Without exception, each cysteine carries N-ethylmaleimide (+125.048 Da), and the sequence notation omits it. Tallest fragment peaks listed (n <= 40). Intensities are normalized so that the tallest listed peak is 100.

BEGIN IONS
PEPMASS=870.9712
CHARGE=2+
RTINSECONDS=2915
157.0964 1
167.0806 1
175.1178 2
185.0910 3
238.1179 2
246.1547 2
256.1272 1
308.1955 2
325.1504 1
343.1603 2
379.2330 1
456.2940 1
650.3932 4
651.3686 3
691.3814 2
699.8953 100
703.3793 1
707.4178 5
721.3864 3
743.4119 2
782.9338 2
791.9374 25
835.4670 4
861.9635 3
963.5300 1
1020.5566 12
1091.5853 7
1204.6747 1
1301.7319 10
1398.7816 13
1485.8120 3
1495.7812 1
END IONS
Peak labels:
157.0964  internal SP-CO
167.0806  internal SP-H2O
175.1178  y1
185.0910  internal SP
238.1179  b3-H2O
246.1547  y2
256.1272  b3
308.1955  internal PPL
325.1504  b4-H2O
343.1603  b4
379.2330  internal PPLA
456.2940  y4
650.3932  y6
651.3686  y13(2+)
691.3814  y14-NH3(2+)
699.8953  y14(2+)
703.3793  b8-H2O
707.4178  y7
721.3864  b8
743.4119  y15(2+)
782.9338  y16-H2O(2+)
791.9374  y16(2+)
835.4670  y8
861.9635  precursor-H2O(2+)
963.5300  y9
1020.5566  y10
1091.5853  y11
1204.6747  y12
1301.7319  y13
1398.7816  y14
1485.8120  y15
1495.7812  b16
Match: ASPSPPLAGQQGPPPIAR
Confidence in the match: 99%
Modifications: none | Molecular formula: C77H125N23O23 | Bond coverage: 14 of 17 | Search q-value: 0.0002 | Protein match: non-specific serine/threonine protein kinase (FGENESH: predicted gene_3.508, A0A0K3CG73) | Location: 488-505 | Taxon: Rhodotorula toruloides | Precursor neutral mass: 1739.928 Da | Residues whose order the peaks leave open: A1-S2, P15-I16

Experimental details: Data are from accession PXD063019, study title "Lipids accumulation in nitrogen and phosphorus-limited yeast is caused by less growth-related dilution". The study's record names Yarrowia lipolytica and Rhodotorula toruloides. Sample details: strain: IFO0880; material: cells; method: label-free data-dependent acquisition, Orbitrap Fusion Lumos. Peptides were produced with trypsin as the protease. Dissociation method: HCD.